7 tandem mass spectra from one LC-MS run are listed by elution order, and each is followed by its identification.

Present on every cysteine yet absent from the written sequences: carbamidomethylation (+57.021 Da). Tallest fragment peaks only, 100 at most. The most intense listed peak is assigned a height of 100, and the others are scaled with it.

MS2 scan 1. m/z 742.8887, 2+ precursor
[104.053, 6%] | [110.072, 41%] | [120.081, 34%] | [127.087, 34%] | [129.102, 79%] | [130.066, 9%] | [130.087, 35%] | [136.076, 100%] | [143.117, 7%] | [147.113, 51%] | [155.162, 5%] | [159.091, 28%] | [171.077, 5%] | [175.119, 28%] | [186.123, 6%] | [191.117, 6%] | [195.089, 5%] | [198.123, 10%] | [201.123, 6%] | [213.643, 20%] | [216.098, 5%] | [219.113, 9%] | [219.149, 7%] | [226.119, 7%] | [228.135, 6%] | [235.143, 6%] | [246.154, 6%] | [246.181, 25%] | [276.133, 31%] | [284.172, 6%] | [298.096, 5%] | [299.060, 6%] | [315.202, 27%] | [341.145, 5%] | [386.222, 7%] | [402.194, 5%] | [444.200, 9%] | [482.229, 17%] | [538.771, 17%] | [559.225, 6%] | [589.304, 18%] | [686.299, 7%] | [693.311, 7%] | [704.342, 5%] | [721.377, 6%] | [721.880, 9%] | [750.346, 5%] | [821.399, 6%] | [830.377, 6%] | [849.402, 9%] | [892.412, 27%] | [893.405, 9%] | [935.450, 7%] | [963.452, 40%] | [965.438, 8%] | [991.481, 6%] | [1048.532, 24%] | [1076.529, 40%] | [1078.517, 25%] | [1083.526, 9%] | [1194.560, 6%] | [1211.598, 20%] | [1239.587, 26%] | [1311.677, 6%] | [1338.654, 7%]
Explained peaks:
m/z 147.113: y1 +K
m/z 246.181: y2 +V
m/z 402.194: b3 +MNR
m/z 693.311: b5 +YQ
m/z 750.346: b6 +G
m/z 849.402: b7 +V
m/z 963.452: b8 +N
m/z 482.229: b8^2
m/z 1076.529: b9 +L
m/z 538.771: b9^2
m/z 1239.587: b10 +Y
m/z 1338.654: b11 +V
m/z 129.102: y1-18
m/z 130.087: y1-17
m/z 935.450: a8
m/z 1048.532: a9
m/z 1211.598: a10
m/z 104.053: imm(M)
m/z 136.076: imm(Y)
Best candidate: MNRYQGVNLYVK
Posterior probability: 0.99
PTMs: none | Chemical formula: C66H105N19O18S | Calculated monoisotopic mass: 1483.7606 Da | Explained intensity: 49% | Bond coverage: 8 of 11 | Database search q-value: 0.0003 | Precursor neutral mass: 1483.763 Da | Order not shown by the fragments: M1-R3, Y4-Q5

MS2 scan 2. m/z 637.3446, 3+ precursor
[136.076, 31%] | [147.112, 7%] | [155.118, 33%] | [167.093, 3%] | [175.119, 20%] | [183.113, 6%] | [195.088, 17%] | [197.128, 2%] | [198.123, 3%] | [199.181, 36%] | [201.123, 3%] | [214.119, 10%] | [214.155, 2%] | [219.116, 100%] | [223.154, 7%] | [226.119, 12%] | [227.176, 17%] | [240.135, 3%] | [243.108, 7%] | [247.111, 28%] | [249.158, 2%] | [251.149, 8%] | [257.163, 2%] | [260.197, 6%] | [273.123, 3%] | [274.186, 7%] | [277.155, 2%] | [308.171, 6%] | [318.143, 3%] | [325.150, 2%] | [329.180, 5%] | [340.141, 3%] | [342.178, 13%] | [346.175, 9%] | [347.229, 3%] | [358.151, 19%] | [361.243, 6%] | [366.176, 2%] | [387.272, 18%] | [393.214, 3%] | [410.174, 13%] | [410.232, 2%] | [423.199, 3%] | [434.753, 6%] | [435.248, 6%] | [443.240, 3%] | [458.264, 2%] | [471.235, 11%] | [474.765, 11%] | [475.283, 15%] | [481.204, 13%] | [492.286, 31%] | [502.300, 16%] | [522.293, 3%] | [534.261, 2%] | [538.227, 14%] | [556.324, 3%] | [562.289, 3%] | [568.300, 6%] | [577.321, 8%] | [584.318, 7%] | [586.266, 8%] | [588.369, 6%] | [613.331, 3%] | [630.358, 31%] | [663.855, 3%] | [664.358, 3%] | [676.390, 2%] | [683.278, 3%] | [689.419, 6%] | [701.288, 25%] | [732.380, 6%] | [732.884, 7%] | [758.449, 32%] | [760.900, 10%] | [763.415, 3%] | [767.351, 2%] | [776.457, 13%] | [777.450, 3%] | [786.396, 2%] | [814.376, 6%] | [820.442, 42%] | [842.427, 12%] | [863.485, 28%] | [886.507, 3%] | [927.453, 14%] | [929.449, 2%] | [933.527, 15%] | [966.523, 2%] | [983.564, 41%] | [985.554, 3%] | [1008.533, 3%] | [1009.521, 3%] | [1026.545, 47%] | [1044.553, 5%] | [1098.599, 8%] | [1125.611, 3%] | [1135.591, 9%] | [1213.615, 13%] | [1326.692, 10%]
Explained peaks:
m/z 175.119: y1 +R
m/z 274.186: y2 +V
m/z 387.272: y3 +I
m/z 502.300: y4 +D
m/z 630.358: y5 +Q
m/z 758.449: y6 +K
m/z 886.507: y7 +Q
m/z 983.564: y8 +P
m/z 492.286: y8^2
m/z 1098.599: y9 +D
m/z 1213.615: y10 +D
m/z 1326.692: y11 +L
m/z 663.855: y11^2
m/z 732.380: y12^2 +H
m/z 760.900: y13^2 +G
m/z 842.427: y14^2 +Y
m/z 227.176: b2 +IL
m/z 584.318: b5 +YGH
m/z 927.453: b8 +LDD
m/z 257.163: y2-17
m/z 613.331: y5-17
m/z 434.753: y7-18^2
m/z 435.248: y7-17^2
m/z 966.523: y8-17
m/z 199.181: a2
m/z 556.324: a5
m/z 308.171: internal GHL
m/z 358.151: internal YGH
m/z 366.176: internal HLD
m/z 423.199: internal GHLD
m/z 471.235: internal LYGH
m/z 481.204: internal HLDD
m/z 136.076: imm(Y)
m/z 664.358: y11^2 13C
m/z 732.884: y12^2 13C
Best candidate: ILYGHLDDPQKQDIVR
Posterior probability: 0.99
PTMs: none | Chemical formula: C85H136N24O26 | Calculated monoisotopic mass: 1909.0058 Da | Explained intensity: 42% | Bond coverage: 14 of 15 | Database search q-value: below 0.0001 | Precursor neutral mass: 1909.012 Da | Order not shown by the fragments: none
Looks chimeric with: M(ox)VYSSTLNTLK (2+), giving y1 147.112, b2 247.111, y2 260.197, y3 361.243, b3 410.174, y5 588.369, y6 689.419, y7 776.457, y8 863.485, y9 1026.545, y10 1125.611

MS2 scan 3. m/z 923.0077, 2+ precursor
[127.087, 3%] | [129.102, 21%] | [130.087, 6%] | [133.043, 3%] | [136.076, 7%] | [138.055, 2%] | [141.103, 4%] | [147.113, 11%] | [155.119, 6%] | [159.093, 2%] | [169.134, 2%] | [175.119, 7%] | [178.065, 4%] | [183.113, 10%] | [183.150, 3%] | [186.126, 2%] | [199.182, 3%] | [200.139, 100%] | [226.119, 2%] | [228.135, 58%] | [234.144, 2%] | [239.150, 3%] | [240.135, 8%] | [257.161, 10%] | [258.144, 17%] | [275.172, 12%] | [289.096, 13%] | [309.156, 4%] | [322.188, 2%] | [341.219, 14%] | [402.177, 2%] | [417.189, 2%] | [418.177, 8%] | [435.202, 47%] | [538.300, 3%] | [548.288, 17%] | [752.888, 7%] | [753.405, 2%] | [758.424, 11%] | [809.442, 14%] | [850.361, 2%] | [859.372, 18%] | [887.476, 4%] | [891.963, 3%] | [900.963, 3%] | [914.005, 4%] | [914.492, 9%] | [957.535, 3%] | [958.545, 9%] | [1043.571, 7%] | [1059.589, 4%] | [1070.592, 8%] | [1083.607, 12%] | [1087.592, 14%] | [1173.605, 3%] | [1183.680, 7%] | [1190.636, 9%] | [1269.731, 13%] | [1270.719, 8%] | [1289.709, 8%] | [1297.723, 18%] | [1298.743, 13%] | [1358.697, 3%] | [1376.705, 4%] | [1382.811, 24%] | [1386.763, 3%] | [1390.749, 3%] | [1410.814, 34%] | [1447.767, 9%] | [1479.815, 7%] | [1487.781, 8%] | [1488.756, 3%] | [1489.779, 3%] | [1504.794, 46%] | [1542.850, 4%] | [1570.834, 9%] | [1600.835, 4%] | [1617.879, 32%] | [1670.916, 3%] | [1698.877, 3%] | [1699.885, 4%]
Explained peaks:
m/z 147.113: y1 +K
m/z 275.172: y2 +Q
m/z 435.202: y3 +C
m/z 548.288: y4 +I
m/z 758.424: y6 +PI
m/z 887.476: y7 +E
m/z 1043.571: y8 +R
m/z 1190.636: y9 +F
m/z 1289.709: y10 +V
m/z 1390.749: y11 +T
m/z 1447.767: y12 +G
m/z 1504.794: y13 +G
m/z 1617.879: y14 +L
m/z 809.442: y14^2
m/z 228.135: b2 +NI
m/z 341.219: b3 +L
m/z 958.545: b9
m/z 1087.592: b10 +E
m/z 1297.723: b12 +PI
m/z 1410.814: b13 +I
m/z 1570.834: b14 +C
m/z 129.102: y1-18
m/z 130.087: y1-17
m/z 257.161: y2-18
m/z 258.144: y2-17
m/z 417.189: y3-18
m/z 418.177: y3-17
m/z 1173.605: y9-17
m/z 1487.781: y13-17
m/z 1600.835: y14-17
m/z 538.300: b6-18
m/z 200.139: a2
m/z 1059.589: a10
m/z 1269.731: a12
m/z 1382.811: a13
m/z 1542.850: a14
m/z 914.005: parent-18^2
m/z 914.492: parent-17^2
m/z 289.096: internal CQ
m/z 402.177: internal ICQ
m/z 133.043: imm(C(cam))
Best candidate: NILGGTVFREPIICQK
Posterior probability: 0.99
PTMs: only the fixed ones | Chemical formula: C82H137N23O23S | Calculated monoisotopic mass: 1843.9978 Da | Explained intensity: 77% | Bond coverage: 13 of 15 | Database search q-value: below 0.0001 | Precursor neutral mass: 1844.001 Da | Order not shown by the fragments: N1-I2, P11-I12

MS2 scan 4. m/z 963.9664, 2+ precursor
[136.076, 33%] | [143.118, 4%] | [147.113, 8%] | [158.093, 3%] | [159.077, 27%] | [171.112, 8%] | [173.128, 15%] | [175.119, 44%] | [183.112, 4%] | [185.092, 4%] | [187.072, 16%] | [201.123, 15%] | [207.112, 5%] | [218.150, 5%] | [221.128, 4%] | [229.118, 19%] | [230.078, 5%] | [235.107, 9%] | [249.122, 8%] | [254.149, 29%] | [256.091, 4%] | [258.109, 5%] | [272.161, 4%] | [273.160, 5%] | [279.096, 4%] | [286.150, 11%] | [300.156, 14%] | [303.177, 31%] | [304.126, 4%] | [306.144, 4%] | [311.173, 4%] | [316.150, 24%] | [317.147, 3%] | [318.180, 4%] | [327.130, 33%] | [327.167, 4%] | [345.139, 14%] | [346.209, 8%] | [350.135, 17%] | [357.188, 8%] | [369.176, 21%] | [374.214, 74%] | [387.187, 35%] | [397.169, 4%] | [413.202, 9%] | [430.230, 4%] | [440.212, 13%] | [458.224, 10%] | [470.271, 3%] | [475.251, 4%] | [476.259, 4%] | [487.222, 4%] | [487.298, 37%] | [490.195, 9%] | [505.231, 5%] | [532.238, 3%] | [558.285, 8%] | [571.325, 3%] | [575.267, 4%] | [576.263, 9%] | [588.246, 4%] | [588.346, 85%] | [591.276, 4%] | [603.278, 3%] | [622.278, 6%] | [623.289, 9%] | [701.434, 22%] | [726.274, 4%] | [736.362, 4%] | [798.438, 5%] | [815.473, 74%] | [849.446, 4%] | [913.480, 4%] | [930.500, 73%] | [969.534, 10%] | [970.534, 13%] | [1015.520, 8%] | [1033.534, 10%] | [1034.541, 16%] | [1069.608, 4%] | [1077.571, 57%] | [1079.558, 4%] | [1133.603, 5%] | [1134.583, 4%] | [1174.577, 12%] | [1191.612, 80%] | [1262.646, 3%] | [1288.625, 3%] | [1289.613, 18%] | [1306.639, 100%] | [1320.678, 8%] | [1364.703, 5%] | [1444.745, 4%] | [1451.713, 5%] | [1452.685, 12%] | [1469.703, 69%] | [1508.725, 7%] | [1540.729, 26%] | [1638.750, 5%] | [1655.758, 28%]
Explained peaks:
m/z 175.119: y1 +R
m/z 303.177: y2 +Q
m/z 374.214: y3 +A
m/z 487.298: y4 +L
m/z 588.346: y5 +T
m/z 701.434: y6 +I
m/z 815.473: y7 +N
m/z 930.500: y8 +D
m/z 1077.571: y9 +F
m/z 1191.612: y10 +N
m/z 1306.639: y11 +D
m/z 1469.703: y12 +Y
m/z 1540.729: y13 +A
m/z 1655.758: y14 +D
m/z 159.077: b2 +AS
m/z 272.161: b3 +I
m/z 387.187: b4 +D
m/z 458.224: b5 +A
m/z 158.093: y1-17
m/z 286.150: y2-17
m/z 357.188: y3-17
m/z 470.271: y4-17
m/z 571.325: y5-17
m/z 913.480: y8-17
m/z 1174.577: y10-17
m/z 1288.625: y11-18
m/z 1289.613: y11-17
m/z 1452.685: y12-17
m/z 1638.750: y14-17
m/z 254.149: b3-18
m/z 369.176: b4-18
m/z 440.212: b5-18
m/z 603.278: b6-18
m/z 430.230: a5
m/z 173.128: internal SI-28
m/z 183.112: internal SI-18
m/z 187.072: internal DA
m/z 201.123: internal SI
m/z 207.112: internal AY-28
m/z 229.118: internal ID
m/z 230.078: internal DN
m/z 235.107: internal AY
m/z 279.096: internal YD
m/z 300.156: internal IDA
m/z 316.150: internal SID
m/z 350.135: internal DAY
m/z 136.076: imm(Y)
Best candidate: ASIDAYDNFDNITLAQR
Posterior probability: 0.99
PTMs: none | Chemical formula: C83H127N23O30 | Calculated monoisotopic mass: 1925.9119 Da | Explained intensity: 78% | Bond coverage: 15 of 16 | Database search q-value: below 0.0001 | Precursor neutral mass: 1925.918 Da | Order not shown by the fragments: A1-S2
Looks chimeric with: VAFTGSTEVGQLIM(ox)EGAAK (2+), giving y1 147.113, b2 171.112, y2 218.150, b3 318.180, y4 346.209, y5 475.251, y10 1033.534

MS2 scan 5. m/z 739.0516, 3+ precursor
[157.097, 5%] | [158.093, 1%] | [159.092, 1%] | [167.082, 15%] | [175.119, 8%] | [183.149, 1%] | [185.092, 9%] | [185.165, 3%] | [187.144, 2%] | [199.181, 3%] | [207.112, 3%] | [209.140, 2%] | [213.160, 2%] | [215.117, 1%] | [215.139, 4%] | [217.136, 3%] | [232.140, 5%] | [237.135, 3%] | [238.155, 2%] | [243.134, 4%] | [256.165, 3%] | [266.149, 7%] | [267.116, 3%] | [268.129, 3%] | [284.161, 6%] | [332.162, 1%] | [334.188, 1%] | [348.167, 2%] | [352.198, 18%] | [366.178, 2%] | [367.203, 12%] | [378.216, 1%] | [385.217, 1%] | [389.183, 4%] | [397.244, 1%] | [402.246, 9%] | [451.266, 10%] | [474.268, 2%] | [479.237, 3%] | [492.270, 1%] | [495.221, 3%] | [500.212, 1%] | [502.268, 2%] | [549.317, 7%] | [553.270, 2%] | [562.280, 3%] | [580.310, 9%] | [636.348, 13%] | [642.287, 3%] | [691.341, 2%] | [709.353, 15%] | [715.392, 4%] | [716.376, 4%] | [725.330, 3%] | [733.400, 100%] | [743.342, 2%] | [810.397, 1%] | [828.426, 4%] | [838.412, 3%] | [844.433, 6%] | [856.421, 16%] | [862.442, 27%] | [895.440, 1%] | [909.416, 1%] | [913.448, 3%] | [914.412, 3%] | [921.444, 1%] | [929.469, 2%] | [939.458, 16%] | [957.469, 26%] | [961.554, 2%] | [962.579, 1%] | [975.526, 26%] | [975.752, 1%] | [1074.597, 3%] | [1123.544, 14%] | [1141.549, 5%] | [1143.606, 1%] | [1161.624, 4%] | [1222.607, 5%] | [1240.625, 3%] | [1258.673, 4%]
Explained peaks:
m/z 175.119: y1 +R
m/z 232.140: y2 +G
m/z 402.246: y4 +GI
m/z 549.317: y5 +F
m/z 636.348: y6 +S
m/z 733.400: y7 +P
m/z 367.203: y7^2
m/z 862.442: y8 +E
m/z 975.526: y9 +I
m/z 1074.597: y10 +V
m/z 1161.624: y11 +S
m/z 1258.673: y12 +P
m/z 215.139: b2 +TI
m/z 352.198: b3 +H
m/z 451.266: b4 +V
m/z 580.310: b5 +E
m/z 709.353: b6 +E
m/z 856.421: b7 +F
m/z 957.469: b8 +T
m/z 479.237: b8^2
m/z 1141.549: b10 +PS
m/z 1240.625: b11 +V
m/z 158.093: y1-17
m/z 215.117: y2-17
m/z 385.217: y4-17
m/z 715.392: y7-18
m/z 716.376: y7-17
m/z 844.433: y8-18
m/z 1143.606: y11-18
m/z 334.188: b3-18
m/z 691.341: b6-18
m/z 838.412: b7-18
m/z 939.458: b8-18
m/z 1123.544: b10-18
m/z 562.280: b10-18^2
m/z 1222.607: b11-18
m/z 187.144: a2
m/z 828.426: a7
m/z 929.469: a8
m/z 157.097: internal PS-28
m/z 167.082: internal PS-18
m/z 185.092: internal PS
m/z 185.165: internal VI-28
m/z 209.140: internal HV-28
m/z 213.160: internal VI
m/z 237.135: internal HV
m/z 243.134: internal IE
m/z 266.149: internal PSV-18
m/z 284.161: internal PSV
m/z 332.162: internal PSF
m/z 348.167: internal HVE-18
m/z 366.178: internal HVE
m/z 389.183: internal PSFG
m/z 397.244: internal PSVI
m/z 495.221: internal HVEE
m/z 502.268: internal PSFGI
Best candidate: TIHVEEFTPSVIEPSFGIGR
Posterior probability: 0.99
PTMs: none | Chemical formula: C101H155N25O31 | Calculated monoisotopic mass: 2214.1321 Da | Explained intensity: 90% | Bond coverage: 17 of 19 | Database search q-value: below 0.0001 | Precursor neutral mass: 2214.133 Da | Order not shown by the fragments: T1-I2, G17-I18

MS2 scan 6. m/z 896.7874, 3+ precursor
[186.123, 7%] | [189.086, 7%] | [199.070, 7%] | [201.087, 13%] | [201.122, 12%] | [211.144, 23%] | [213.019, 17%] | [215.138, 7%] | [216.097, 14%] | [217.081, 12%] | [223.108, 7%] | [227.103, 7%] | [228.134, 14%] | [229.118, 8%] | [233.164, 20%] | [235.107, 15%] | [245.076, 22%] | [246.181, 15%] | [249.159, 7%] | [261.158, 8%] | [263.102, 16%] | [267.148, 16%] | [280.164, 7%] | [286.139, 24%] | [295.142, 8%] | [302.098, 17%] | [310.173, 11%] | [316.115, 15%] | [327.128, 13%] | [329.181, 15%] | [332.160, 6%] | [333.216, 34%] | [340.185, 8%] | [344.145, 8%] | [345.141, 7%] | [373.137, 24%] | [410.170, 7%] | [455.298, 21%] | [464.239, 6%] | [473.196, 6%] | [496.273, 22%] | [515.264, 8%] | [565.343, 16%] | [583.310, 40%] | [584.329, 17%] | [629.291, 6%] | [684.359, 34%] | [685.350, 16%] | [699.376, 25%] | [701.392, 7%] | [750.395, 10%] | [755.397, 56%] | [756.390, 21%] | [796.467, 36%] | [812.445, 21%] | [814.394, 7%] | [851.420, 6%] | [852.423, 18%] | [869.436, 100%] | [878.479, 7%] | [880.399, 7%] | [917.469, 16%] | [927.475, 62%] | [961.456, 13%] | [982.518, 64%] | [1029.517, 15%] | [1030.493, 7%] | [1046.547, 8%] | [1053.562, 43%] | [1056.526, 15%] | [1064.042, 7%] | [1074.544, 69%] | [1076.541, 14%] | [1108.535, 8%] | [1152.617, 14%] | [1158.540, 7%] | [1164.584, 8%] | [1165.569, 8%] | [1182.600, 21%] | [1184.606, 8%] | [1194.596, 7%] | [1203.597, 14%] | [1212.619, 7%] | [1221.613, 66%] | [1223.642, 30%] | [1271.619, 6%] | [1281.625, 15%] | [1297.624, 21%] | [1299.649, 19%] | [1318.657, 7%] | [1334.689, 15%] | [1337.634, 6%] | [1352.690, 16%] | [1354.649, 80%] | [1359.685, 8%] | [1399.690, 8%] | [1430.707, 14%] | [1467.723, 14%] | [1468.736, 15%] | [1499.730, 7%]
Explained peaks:
m/z 246.181: y2 +VK
m/z 333.216: y3 +S
m/z 496.273: y4 +Y
m/z 583.310: y5 +S
m/z 684.359: y6 +T
m/z 755.397: y7 +A
m/z 869.436: y8 +N
m/z 982.518: y9 +L
m/z 1053.562: y10 +A
m/z 1182.600: y11 +E
m/z 1297.624: y12 +D
m/z 1354.649: y13 +G
m/z 1467.723: y14 +I
m/z 455.298: b5
m/z 584.329: b6 +E
m/z 699.376: b7 +D
m/z 812.445: b8 +L
m/z 927.475: b9 +D
m/z 464.239: b9^2
m/z 1074.544: b10 +F
m/z 1221.613: b11 +F
m/z 1334.689: b12 +I
m/z 1271.619: b24^2
m/z 851.420: y8-18
m/z 852.423: y8-17
m/z 1164.584: y11-18
m/z 1165.569: y11-17
m/z 1337.634: y13-17
m/z 1108.535: y20-18^2
m/z 1158.540: y21-17^2
m/z 1056.526: b10-18
m/z 1203.597: b11-18
m/z 1046.547: a10
m/z 186.123: internal GK
m/z 189.086: internal TS
m/z 201.087: internal EA
m/z 201.122: internal VE-28
m/z 217.081: internal ED-28
m/z 228.134: internal LN
m/z 229.118: internal VE
m/z 233.164: internal FI-28
m/z 235.107: internal DF-28
m/z 245.076: internal ED
m/z 261.158: internal FI
m/z 263.102: internal DF
m/z 267.148: internal FF-28
m/z 286.139: internal GVE
m/z 295.142: internal FF
m/z 302.098: internal GDE
m/z 316.115: internal DEA
m/z 344.145: internal VED
m/z 373.137: internal GDEA
m/z 410.170: internal DFF
m/z 1468.736: y14 13C
Best candidate: LGKGVEDLDFFIGDEALNATSYSVK
Posterior probability: 0.99
PTMs: none | Chemical formula: C121H186N28O41 | Calculated monoisotopic mass: 2687.3330 Da | Explained intensity: 70% | Bond coverage: 20 of 24 | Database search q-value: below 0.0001 | Precursor neutral mass: 2687.340 Da | Order not shown by the fragments: L1-V5

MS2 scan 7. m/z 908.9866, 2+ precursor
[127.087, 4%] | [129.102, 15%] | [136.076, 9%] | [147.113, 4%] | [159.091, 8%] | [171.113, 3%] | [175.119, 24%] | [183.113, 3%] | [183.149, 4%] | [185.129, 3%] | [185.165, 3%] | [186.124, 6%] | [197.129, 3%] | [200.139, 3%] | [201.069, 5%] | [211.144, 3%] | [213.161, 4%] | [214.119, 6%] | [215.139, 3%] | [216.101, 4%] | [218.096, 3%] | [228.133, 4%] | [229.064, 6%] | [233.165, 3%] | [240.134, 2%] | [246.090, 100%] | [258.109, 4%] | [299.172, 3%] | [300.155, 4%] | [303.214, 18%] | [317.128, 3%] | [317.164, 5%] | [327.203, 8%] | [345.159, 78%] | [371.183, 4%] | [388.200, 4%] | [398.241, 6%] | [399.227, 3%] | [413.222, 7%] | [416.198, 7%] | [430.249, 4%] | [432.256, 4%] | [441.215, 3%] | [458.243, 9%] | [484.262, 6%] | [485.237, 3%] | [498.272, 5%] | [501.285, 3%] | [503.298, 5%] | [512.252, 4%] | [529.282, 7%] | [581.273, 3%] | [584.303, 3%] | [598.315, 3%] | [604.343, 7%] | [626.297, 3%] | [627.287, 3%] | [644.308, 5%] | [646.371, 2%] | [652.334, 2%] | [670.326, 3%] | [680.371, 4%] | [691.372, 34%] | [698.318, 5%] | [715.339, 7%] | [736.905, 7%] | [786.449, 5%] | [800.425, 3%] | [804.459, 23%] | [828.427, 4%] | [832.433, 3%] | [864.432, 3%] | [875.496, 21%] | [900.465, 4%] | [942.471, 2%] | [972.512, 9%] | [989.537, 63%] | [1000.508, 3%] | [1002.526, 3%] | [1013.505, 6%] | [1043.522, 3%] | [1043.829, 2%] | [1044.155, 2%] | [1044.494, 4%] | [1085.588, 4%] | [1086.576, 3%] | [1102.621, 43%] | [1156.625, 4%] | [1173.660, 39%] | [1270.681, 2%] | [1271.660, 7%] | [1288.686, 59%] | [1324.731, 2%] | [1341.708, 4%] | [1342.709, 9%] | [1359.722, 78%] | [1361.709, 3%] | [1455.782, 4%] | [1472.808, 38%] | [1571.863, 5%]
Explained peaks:
m/z 175.119: y1 +R
m/z 303.214: y2 +K
m/z 432.256: y3 +E
m/z 503.298: y4 +A
m/z 604.343: y5 +T
m/z 691.372: y6 +S
m/z 804.459: y7 +I
m/z 875.496: y8 +A
m/z 989.537: y9 +N
m/z 1102.621: y10 +L
m/z 1173.660: y11 +A
m/z 1288.686: y12 +D
m/z 1359.722: y13 +A
m/z 680.371: y13^2
m/z 1472.808: y14 +L
m/z 736.905: y14^2
m/z 1571.863: y15 +V
m/z 786.449: y15^2
m/z 246.090: b2 +MN
m/z 345.159: b3 +V
m/z 458.243: b4 +L
m/z 529.282: b5 +A
m/z 644.308: b6 +D
m/z 715.339: b7 +A
m/z 828.427: b8 +L
m/z 942.471: b9 +N
m/z 1013.505: b10 +A
m/z 972.512: y9-17
m/z 1085.588: y10-17
m/z 1156.625: y11-17
m/z 1270.681: y12-18
m/z 1271.660: y12-17
m/z 1341.708: y13-18
m/z 1455.782: y14-17
m/z 229.064: b2-17
m/z 441.215: b4-17
m/z 512.252: b5-17
m/z 626.297: b6-18
m/z 627.287: b6-17
m/z 698.318: b7-17
m/z 218.096: a2
m/z 317.164: a3
m/z 430.249: a4
m/z 501.285: a5
m/z 900.465: parent-17^2
m/z 185.129: internal LA
m/z 185.165: internal VL-28
m/z 186.124: internal NV-28
m/z 200.139: internal LN-28
m/z 213.161: internal VL
m/z 214.119: internal NV
m/z 228.133: internal LN
m/z 258.109: internal ADA
m/z 299.172: internal ALN
m/z 300.155: internal LAD
m/z 327.203: internal NVL
m/z 398.241: internal NVLA
m/z 399.227: internal VLAD
Best candidate: MNVLADALNAISTAEKR
Posterior probability: 0.99
PTMs: none | Chemical formula: C76H133N23O26S | Calculated monoisotopic mass: 1815.9513 Da | Explained intensity: 83% | Bond coverage: 15 of 16 | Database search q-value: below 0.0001 | Precursor neutral mass: 1815.959 Da | Order not shown by the fragments: M1-N2

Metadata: This one is from Dreissena polymorpha. Enzyme: trypsin. The experiment used Q Exactive HF as its mass spectrometer.